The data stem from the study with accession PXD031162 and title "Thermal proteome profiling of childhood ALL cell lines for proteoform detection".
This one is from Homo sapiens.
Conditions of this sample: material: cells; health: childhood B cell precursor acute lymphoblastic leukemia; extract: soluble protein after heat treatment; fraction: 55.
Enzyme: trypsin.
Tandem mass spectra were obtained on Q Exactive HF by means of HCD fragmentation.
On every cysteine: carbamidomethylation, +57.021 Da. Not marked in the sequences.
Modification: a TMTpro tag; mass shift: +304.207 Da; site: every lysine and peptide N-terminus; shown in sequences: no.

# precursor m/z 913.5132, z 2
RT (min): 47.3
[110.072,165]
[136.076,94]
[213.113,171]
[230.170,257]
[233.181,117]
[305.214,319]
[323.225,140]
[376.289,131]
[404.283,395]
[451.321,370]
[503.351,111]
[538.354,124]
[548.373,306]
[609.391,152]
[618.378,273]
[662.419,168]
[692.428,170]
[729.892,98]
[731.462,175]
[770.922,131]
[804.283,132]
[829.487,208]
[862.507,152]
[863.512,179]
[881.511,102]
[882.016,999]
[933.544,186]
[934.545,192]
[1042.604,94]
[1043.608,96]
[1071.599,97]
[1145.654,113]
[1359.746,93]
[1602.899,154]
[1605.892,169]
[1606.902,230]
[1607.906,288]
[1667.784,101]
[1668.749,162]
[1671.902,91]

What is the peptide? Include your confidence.
* VVDLMAHM[+15.9949]ASK: 99%

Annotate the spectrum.
110.072 imm(H); 305.214 intact tag; 376.289 a1; 404.283 b1; 451.321 y1; 503.351 b2; 538.354 y2; 609.391 y3; 618.378 b3; 692.428 y4-CH4SO; 731.462 b4; 829.487 y5-CH4SO; 862.507 b5; 881.511 precursor-CH4SO^2+; 933.544 b6; 934.545 b6 13C